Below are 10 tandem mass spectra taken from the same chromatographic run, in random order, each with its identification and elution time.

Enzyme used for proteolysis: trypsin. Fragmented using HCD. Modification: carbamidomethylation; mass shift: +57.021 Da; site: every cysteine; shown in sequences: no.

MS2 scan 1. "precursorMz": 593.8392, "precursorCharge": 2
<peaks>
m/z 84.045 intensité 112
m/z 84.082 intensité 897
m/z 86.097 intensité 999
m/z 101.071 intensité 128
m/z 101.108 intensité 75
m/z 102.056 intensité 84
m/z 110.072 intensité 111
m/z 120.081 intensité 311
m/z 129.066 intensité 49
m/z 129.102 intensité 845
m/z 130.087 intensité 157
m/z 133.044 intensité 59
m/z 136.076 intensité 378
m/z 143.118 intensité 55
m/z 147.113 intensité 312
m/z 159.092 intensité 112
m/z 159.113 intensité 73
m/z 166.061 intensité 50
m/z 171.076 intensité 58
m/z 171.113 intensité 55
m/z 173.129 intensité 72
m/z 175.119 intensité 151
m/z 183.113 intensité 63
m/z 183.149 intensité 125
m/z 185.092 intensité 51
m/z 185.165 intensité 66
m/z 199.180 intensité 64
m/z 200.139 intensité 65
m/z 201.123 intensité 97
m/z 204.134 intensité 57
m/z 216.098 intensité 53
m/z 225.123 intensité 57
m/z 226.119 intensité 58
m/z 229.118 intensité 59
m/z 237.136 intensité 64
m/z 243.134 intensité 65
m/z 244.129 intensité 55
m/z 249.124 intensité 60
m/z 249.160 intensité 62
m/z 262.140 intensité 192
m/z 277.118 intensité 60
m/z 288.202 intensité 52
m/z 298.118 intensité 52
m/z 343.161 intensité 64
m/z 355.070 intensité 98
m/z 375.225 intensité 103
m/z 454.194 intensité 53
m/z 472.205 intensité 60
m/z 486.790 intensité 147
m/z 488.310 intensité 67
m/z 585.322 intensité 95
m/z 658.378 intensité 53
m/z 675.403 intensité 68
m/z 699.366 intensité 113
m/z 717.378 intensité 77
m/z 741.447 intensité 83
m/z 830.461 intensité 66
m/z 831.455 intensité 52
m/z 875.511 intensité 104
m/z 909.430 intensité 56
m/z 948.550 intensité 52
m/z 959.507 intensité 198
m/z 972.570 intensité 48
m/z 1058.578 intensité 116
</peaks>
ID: KVELNDILDK
Estimated confidence: 99%
Marked peaks: {"84.045": "immonium E-18", "84.082": "immonium K-17", "86.097": "immonium L/I", "101.108": "a1", "102.056": "immonium E", "129.102": "y1-18", "130.087": "y1-17", "147.113": "y1", "244.129": "y2-18", "262.140": "y2", "343.161": "internal-LND", "375.225": "y3", "472.205": "internal-ELND", "488.310": "y4", "585.322": "p-17^2", "699.366": "b6", "717.378": "y6", "830.461": "y7", "959.507": "y8", "1058.578": "y9"}
RT: 37.9 min

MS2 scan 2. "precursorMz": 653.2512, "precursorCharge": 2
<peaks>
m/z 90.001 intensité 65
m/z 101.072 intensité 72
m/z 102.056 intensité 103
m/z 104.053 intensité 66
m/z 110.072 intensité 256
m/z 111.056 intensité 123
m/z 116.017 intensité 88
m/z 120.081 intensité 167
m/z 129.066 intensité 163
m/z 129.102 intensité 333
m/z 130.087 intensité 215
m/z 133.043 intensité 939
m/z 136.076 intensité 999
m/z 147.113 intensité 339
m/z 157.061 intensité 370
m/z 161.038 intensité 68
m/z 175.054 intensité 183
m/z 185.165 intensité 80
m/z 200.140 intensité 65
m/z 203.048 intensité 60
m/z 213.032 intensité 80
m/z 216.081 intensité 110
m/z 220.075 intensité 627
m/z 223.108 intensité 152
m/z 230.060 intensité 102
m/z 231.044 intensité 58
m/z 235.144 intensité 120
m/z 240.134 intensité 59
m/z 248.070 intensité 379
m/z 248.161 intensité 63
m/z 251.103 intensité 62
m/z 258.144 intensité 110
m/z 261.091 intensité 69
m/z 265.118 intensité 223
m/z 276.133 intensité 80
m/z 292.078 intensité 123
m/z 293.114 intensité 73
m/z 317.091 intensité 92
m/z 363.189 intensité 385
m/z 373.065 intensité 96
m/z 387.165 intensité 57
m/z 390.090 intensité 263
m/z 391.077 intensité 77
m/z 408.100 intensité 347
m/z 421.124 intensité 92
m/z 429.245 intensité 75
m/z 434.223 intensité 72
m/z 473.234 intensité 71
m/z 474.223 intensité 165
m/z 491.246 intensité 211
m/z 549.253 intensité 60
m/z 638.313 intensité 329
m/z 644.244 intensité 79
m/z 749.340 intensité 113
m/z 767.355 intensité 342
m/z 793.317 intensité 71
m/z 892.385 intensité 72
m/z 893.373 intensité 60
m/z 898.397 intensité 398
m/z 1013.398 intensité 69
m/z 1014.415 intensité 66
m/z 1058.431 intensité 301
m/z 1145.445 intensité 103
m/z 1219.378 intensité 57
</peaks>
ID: CSCMEFQSEK
Estimated confidence: 99%
Marked peaks: {"101.072": "immonium Q", "102.056": "immonium E", "104.053": "immonium M", "120.081": "immonium F", "129.102": "y1-18", "130.087": "y1-17", "133.043": "a1", "147.113": "y1", "220.075": "a2", "230.060": "b2-18", "248.070": "b2", "258.144": "y2-18", "261.091": "internal-ME", "276.133": "internal-FQ", "292.078": "internal-CM", "363.189": "y3", "390.090": "b3-18", "408.100": "b3", "421.124": "internal-CME", "473.234": "y4-18", "474.223": "y4-17", "491.246": "y4", "638.313": "y5", "644.244": "p-18^2", "749.340": "y6-18", "767.355": "y6", "898.397": "y7", "1058.431": "y8", "1145.445": "y9"}
RT: 20.0 min

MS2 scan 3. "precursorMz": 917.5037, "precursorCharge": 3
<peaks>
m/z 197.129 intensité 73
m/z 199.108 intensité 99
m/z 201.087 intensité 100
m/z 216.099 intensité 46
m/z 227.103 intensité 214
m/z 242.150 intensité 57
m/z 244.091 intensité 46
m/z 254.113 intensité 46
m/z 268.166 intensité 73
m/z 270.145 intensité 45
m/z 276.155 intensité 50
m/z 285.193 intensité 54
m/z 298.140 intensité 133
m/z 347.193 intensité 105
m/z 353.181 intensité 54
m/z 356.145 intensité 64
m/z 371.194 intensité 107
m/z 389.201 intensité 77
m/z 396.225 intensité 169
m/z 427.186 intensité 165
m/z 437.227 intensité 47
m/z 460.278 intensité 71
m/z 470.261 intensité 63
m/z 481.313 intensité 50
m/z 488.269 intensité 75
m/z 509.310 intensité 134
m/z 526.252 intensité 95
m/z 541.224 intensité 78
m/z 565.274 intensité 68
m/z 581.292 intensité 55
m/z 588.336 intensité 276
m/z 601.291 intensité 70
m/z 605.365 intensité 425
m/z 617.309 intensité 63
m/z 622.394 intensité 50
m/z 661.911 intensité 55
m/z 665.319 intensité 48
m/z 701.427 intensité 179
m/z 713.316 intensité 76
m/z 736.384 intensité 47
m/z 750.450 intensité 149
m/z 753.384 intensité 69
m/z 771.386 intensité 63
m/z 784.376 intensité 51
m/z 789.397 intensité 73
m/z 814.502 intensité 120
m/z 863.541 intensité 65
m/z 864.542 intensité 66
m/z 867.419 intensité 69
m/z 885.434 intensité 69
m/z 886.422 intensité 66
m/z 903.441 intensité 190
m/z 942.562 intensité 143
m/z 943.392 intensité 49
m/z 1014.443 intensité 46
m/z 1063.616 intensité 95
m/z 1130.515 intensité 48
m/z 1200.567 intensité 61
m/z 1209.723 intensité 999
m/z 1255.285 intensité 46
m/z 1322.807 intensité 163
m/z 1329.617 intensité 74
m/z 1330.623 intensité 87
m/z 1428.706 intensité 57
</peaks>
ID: VSTTVETANPEAEVLPGLQLLGAIAEK
Estimated confidence: 99%
Marked peaks: {"199.108": "internal-PE-28", "201.087": "internal-EA", "227.103": "internal-PE", "242.150": "internal-LQ", "268.166": "internal-LPG", "270.145": "b3-18", "276.155": "y2", "298.140": "internal-PEA", "347.193": "y3", "371.194": "b4-18", "389.201": "b4", "396.225": "internal-PGLQ", "427.186": "internal-PEAE", "460.278": "y4", "470.261": "b5-18", "488.269": "b5", "509.310": "internal-PGLQL", "526.252": "internal-PEAEV", "588.336": "y6", "605.365": "y12^2", "617.309": "b6", "622.394": "internal-PGLQLL", "661.911": "y13^2", "701.427": "y7", "771.386": "b8-18", "789.397": "b8", "814.502": "y8", "885.434": "b9-18", "886.422": "b9-17", "903.441": "b9", "942.562": "y9", "1200.567": "b12", "1209.723": "y12", "1322.807": "y13", "1329.617": "b13", "1330.623": "b13 M+1", "1428.706": "b14"}
RT: 88.7 min

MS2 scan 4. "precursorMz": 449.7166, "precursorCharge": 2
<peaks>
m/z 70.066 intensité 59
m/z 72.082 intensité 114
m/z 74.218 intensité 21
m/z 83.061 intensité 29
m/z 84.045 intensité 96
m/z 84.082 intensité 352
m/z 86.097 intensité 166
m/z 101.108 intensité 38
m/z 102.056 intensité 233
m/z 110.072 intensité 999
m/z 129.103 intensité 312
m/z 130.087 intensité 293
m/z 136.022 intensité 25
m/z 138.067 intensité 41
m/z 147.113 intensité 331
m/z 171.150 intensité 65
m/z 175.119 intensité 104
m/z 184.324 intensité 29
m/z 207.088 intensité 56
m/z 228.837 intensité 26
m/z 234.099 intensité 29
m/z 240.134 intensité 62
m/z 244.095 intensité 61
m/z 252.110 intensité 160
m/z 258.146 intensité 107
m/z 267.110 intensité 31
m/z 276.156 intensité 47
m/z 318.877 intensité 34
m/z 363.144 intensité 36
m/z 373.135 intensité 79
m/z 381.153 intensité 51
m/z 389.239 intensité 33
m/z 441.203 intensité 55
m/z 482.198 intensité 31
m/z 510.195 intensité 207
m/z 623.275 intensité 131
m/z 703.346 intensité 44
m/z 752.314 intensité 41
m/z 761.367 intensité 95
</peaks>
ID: HNEELEK
Estimated confidence: 99%
Marked peaks: {"84.045": "immonium E-18", "84.082": "immonium K-17", "86.097": "immonium L/I", "101.108": "immonium K", "102.056": "immonium E", "110.072": "immonium H", "129.103": "y1-18", "130.087": "y1-17", "147.113": "y1", "234.099": "b2-18", "244.095": "internal-NE", "252.110": "b2", "258.146": "y2-18", "276.156": "y2", "363.144": "b3-18", "373.135": "internal-NEE", "381.153": "b3", "389.239": "y3", "441.203": "p-17^2", "482.198": "a4", "510.195": "b4", "623.275": "b5", "752.314": "b6", "761.367": "y6"}
RT: 6.9 min

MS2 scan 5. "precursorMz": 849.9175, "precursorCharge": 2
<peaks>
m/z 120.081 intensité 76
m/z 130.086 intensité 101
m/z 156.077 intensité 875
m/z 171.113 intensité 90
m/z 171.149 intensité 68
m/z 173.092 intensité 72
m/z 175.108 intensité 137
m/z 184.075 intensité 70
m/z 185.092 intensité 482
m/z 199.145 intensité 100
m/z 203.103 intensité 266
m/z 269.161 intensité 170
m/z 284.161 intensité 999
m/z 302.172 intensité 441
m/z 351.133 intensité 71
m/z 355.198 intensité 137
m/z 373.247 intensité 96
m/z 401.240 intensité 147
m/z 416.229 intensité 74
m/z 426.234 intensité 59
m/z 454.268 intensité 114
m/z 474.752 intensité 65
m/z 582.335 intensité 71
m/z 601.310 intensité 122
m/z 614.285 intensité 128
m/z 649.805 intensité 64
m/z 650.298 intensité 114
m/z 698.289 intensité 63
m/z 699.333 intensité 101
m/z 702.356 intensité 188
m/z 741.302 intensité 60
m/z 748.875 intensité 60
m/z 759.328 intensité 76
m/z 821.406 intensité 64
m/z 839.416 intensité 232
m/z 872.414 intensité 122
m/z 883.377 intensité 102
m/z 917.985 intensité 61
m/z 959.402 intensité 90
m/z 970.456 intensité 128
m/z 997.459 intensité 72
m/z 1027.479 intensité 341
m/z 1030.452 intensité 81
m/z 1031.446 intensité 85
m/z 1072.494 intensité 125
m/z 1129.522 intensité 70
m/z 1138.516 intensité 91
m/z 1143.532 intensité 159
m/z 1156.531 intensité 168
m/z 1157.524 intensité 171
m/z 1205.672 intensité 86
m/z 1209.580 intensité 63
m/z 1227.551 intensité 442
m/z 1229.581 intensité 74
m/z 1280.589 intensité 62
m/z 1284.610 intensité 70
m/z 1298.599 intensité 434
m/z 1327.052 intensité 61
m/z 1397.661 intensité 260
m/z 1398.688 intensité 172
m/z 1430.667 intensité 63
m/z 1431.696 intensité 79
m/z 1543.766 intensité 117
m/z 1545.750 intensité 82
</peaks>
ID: TTVVAAEGMHTGQFIH
Estimated confidence: 99%
Marked peaks: {"120.081": "immonium F", "156.077": "y1", "171.113": "internal-VA", "171.149": "internal-VV-28", "175.108": "a2", "185.092": "b2-18", "199.145": "internal-VV", "203.103": "b2", "269.161": "y2", "284.161": "b3-18", "302.172": "b3", "373.247": "a4", "401.240": "b4", "416.229": "y3", "454.268": "b5-18", "601.310": "y5", "614.285": "y11^2", "649.805": "y12^2", "699.333": "y13^2", "702.356": "y6", "748.875": "y14^2", "821.406": "y7-18", "839.416": "y7", "970.456": "y8", "1027.479": "y9", "1138.516": "y10-18", "1156.531": "y10", "1227.551": "y11", "1280.589": "y12-18", "1298.599": "y12", "1397.661": "y13", "1430.667": "b14", "1543.766": "b15"}
RT: 36.5 min

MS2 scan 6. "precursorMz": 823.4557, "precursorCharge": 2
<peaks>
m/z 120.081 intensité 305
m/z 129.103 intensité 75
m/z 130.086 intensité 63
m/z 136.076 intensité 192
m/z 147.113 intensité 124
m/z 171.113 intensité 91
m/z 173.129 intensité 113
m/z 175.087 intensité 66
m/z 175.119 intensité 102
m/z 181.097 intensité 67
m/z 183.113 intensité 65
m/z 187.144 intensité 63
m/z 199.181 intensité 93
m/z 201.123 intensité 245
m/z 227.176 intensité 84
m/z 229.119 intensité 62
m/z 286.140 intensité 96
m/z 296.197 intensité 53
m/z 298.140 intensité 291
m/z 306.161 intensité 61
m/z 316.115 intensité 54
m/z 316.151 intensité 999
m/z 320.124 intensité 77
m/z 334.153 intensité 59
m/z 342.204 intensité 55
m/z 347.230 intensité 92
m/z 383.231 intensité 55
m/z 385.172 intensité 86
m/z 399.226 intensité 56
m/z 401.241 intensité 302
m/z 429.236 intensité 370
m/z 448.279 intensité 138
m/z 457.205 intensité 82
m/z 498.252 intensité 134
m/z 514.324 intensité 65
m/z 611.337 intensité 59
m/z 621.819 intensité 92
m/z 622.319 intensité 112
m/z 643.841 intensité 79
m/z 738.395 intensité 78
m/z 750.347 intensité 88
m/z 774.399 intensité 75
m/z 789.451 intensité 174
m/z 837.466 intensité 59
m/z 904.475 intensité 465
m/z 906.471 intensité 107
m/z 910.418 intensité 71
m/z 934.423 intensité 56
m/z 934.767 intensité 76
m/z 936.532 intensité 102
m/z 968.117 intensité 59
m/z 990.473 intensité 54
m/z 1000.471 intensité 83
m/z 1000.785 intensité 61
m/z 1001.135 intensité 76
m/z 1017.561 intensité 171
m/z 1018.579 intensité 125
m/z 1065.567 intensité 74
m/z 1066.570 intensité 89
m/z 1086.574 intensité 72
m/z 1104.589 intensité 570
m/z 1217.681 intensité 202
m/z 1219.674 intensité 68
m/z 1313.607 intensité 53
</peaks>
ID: ISDLISIN[Deamidated]NNLTSIK
Estimated confidence: 95%
Marked peaks: {"129.103": "y1-18", "130.086": "y1-17", "147.113": "y1", "173.129": "a2", "183.113": "b2-18", "199.181": "internal-LI-28", "201.123": "b2", "227.176": "internal-LI", "229.119": "internal-DL", "298.140": "b3-18", "316.151": "b3", "342.204": "internal-DLI", "347.230": "y3", "401.241": "a4", "429.236": "b4", "448.279": "y4", "457.205": "internal-IN[Deamidated]NN", "611.337": "b6-18", "789.451": "y7", "904.475": "y8", "1017.561": "y9", "1086.574": "y10-18", "1104.589": "y10", "1217.681": "y11"}
RT: 59.3 min

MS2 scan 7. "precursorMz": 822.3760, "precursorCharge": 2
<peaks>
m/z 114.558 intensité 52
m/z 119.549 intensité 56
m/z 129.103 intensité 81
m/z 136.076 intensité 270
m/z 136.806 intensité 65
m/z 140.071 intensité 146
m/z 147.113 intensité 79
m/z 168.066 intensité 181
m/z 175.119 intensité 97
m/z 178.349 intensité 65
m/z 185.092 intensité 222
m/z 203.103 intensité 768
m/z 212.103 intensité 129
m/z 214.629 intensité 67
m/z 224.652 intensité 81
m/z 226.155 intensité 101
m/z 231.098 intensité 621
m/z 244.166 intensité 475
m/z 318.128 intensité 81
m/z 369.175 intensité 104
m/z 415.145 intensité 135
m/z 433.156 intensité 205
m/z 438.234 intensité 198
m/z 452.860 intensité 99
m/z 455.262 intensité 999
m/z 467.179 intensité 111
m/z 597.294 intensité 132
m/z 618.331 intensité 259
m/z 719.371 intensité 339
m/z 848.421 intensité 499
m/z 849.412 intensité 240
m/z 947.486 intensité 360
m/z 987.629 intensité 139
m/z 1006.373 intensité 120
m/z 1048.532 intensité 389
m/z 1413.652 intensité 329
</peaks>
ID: TESDYTVETYPNPK
Estimated confidence: 99%
Marked peaks: {"129.103": "y1-18", "136.076": "immonium Y", "147.113": "y1", "203.103": "a2", "212.103": "internal-PN", "226.155": "y2-18", "231.098": "b2", "244.166": "y2", "318.128": "b3", "415.145": "b4-18", "433.156": "b4", "438.234": "y4-17", "455.262": "y4", "467.179": "internal-SDYT", "597.294": "y10-18^2", "618.331": "y5", "719.371": "y6", "848.421": "y7", "947.486": "y8", "1048.532": "y9", "1413.652": "y12"}
RT: 28.9 min

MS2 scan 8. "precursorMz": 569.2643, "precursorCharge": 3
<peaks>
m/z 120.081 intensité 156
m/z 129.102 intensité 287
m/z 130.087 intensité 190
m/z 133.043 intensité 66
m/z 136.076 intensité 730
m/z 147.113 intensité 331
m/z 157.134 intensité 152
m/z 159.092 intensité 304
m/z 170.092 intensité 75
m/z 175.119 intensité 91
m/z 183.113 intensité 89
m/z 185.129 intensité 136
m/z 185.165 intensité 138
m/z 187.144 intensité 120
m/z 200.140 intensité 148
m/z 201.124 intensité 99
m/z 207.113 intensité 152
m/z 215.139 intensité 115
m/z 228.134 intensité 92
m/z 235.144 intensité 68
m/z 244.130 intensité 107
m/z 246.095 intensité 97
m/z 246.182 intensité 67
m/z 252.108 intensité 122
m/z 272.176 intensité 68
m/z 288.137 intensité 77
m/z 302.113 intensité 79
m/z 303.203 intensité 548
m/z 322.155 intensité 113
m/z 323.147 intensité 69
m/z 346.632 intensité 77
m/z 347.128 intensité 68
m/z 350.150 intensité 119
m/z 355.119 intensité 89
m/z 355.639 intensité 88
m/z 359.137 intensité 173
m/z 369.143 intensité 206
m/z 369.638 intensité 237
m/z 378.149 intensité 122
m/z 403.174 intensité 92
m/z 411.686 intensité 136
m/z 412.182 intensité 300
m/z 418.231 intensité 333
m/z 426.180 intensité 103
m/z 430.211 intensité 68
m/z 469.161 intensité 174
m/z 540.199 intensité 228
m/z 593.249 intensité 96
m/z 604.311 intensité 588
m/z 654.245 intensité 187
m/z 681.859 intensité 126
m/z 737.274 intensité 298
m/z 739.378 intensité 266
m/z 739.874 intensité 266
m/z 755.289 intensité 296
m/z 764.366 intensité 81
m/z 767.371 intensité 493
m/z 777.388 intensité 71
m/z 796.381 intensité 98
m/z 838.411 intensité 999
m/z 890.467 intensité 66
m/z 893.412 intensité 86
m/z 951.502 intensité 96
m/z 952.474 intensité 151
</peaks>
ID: GCHNANTLAYWN[Deamidated]GVK
Estimated confidence: 99%
Marked peaks: {"129.102": "y1-18", "130.087": "y1-17", "133.043": "immonium C(cam)", "136.076": "immonium Y", "147.113": "y1", "157.134": "internal-LA-28", "159.092": "immonium W", "185.129": "internal-LA", "187.144": "internal-TL-28", "215.139": "internal-TL", "246.182": "y2", "252.108": "internal-HN", "302.113": "internal-WN[Deamidated]", "303.203": "y3", "322.155": "internal-YW-28", "323.147": "internal-HNA", "350.150": "internal-YW", "355.119": "b3", "359.137": "internal-WN[Deamidated]G", "369.143": "b7-18^2", "369.638": "b7-17^2", "378.149": "b7^2", "418.231": "y4", "426.180": "b8-17^2", "469.161": "b4", "540.199": "b5", "604.311": "y5", "654.245": "b6", "737.274": "b7-18", "755.289": "b7", "767.371": "y6", "838.411": "y7", "951.502": "y8"}
RT: 37.0 min

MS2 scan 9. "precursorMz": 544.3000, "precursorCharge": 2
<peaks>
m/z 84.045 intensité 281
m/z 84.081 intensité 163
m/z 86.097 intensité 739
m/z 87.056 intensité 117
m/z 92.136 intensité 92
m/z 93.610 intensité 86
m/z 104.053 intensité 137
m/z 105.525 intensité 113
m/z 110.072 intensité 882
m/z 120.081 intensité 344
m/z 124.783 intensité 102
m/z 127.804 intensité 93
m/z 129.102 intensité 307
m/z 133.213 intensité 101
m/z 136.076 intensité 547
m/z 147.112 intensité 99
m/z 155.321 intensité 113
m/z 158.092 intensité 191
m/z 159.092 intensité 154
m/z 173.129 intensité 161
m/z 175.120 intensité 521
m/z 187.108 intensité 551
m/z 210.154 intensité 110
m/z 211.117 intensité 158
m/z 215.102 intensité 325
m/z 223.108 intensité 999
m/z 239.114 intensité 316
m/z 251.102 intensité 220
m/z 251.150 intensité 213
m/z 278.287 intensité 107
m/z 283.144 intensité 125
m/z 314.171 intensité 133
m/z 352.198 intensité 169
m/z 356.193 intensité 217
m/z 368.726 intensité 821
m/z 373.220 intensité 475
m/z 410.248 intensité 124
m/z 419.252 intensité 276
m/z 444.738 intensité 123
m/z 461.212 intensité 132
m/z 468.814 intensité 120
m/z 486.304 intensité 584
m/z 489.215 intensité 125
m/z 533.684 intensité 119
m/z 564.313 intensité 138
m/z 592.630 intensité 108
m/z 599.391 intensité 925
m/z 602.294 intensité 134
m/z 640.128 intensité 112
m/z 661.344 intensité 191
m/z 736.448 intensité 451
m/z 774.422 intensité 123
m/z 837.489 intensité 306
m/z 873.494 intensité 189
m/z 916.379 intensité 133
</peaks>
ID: SYTHLLPTR
Estimated confidence: 99%
Marked peaks: {"86.097": "immonium L/I", "110.072": "immonium H", "136.076": "immonium Y", "158.092": "y1-17", "175.120": "y1", "211.117": "internal-TH-28", "223.108": "a2", "239.114": "internal-TH", "251.102": "b2", "251.150": "internal-HL", "352.198": "internal-THL", "356.193": "y3-17", "368.726": "y6^2", "373.220": "y3", "410.248": "y7-18^2", "419.252": "y7^2", "461.212": "a4", "486.304": "y4", "489.215": "b4", "599.391": "y5", "602.294": "b5", "736.448": "y6", "837.489": "y7"}
RT: 37.2 min

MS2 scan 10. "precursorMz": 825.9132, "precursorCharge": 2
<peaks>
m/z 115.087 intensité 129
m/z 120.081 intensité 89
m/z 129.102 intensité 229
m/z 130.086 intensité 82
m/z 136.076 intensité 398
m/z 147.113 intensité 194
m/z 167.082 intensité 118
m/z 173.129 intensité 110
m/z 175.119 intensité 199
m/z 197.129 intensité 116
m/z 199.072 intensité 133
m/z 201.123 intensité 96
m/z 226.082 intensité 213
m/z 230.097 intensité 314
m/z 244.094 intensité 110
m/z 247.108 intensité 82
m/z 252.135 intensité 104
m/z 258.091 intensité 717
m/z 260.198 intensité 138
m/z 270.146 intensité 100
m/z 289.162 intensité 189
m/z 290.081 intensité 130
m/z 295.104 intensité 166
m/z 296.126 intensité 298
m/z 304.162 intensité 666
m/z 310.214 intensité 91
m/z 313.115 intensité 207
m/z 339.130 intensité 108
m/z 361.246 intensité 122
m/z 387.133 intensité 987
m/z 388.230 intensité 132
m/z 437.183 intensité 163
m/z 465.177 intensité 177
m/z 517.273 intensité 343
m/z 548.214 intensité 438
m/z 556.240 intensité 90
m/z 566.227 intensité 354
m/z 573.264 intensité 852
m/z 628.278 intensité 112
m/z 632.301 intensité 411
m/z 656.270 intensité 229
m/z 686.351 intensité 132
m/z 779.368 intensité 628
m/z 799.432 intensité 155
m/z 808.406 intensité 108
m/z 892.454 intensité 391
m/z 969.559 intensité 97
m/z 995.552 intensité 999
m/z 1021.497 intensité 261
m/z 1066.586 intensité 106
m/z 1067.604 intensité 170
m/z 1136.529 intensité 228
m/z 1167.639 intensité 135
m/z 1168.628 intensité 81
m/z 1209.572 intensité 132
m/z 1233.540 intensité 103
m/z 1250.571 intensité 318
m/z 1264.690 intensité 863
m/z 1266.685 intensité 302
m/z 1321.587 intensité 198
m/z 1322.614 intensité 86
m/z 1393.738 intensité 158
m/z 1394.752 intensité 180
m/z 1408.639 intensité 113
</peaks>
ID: PCEPTAPVLIPGDER
Estimated confidence: 99%
Marked peaks: {"175.119": "y1", "197.129": "internal-PV", "230.097": "a2", "252.135": "internal-PTA-18", "258.091": "b2", "270.146": "internal-PTA", "290.081": "internal-CE", "304.162": "y2", "310.214": "internal-PVL", "387.133": "b3", "556.240": "y5-17", "573.264": "y5", "628.278": "a6", "656.270": "b6", "686.351": "y6", "799.432": "y7", "995.552": "y9", "1066.586": "y10", "1167.639": "y11", "1264.690": "y12", "1393.738": "y13", "1394.752": "y13 M+1"}
RT: 41.7 min